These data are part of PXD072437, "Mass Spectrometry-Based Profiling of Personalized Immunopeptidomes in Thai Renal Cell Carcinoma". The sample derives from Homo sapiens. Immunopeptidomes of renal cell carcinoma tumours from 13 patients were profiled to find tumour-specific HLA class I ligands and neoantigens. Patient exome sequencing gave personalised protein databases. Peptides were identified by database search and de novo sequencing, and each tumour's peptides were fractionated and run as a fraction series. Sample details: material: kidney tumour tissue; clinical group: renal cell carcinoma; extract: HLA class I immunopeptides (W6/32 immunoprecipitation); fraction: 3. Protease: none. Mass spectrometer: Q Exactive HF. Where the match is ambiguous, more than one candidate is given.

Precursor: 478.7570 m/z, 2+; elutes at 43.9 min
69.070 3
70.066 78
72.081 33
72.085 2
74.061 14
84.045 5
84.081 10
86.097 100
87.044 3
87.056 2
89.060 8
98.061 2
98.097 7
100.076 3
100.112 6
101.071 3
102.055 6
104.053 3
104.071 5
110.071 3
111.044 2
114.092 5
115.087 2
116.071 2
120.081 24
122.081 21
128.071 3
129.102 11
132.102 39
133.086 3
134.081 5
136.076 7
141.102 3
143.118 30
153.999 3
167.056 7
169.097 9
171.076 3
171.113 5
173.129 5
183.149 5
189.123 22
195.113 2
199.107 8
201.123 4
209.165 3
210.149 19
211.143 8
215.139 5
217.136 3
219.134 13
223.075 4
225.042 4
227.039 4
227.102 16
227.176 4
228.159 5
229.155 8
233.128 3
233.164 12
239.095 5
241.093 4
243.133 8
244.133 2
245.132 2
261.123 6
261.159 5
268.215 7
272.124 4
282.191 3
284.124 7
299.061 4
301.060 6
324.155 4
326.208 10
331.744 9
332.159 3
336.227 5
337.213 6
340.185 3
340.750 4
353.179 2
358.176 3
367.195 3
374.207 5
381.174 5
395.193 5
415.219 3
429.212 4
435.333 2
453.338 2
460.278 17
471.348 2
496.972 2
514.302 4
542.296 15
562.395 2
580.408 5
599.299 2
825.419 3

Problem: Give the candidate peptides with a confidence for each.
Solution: LPYPAPEGI, probability 95%

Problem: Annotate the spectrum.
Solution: imm P (70.066) | imm E-H2O (84.045) | imm L/I (86.097) | imm E (102.055) | y1-H2O (114.092) | y1 (132.102) | imm Y (136.076) | y2-H2O (171.113) | a2 (183.149) | y2 (189.123) | b2 (211.143) | PEG internal (284.124) | YPA internal (332.159) | PYP internal (358.176) | b3 (374.207) | PAPE internal (395.193) | y4 (415.219) | PYPA internal (429.212) | a5 (514.302) | b5 (542.296) | b8 (825.419)